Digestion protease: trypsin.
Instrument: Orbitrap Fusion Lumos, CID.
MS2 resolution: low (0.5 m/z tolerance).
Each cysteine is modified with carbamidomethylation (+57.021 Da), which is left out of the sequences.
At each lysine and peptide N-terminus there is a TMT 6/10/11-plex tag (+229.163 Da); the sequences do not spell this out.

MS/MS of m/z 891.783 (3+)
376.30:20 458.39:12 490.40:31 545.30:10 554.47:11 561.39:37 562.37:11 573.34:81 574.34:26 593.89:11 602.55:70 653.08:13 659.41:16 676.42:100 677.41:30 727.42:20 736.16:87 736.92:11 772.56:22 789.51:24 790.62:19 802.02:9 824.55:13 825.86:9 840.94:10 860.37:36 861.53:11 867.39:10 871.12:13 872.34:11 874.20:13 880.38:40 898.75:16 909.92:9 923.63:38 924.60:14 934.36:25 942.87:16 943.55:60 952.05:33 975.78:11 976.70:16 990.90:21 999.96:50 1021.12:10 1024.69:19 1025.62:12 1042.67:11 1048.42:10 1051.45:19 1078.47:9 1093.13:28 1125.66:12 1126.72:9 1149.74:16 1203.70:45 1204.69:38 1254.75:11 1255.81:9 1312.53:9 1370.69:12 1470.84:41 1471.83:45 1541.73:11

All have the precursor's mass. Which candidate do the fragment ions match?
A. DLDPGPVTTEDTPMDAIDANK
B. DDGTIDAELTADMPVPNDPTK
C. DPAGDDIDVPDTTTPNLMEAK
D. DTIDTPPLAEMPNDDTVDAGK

The answer is A. Matching the b and y ions to the spectrum gives 21 for A, 3 for B, 3 for C and 3 for D.

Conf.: confident, 99%
Annotated peaks:
376.30 y1
458.39 b2
490.40 y2
561.39 y3
562.37 y3 13C
573.34 b3
574.34 b3 13C
602.55 y9++
653.08 y10++
659.41 y4-NH3
676.42 y4
677.41 y4 13C
727.42 b5
736.16 b12++
789.51 y5
824.55 b6
825.86 y13++
840.94 b14-H2O++
860.37 y6
861.53 y6 13C
923.63 b7
924.60 b7 13C
942.87 b16++
999.96 b17++
1024.69 b8
1025.62 b8 13C
1051.45 y18++
1125.66 b9
1126.72 b9 13C
1149.74 b20++
1203.70 y9
1204.69 y9 13C
1254.75 b10
1255.81 b10 13C
1470.84 b12
1471.83 b12 13C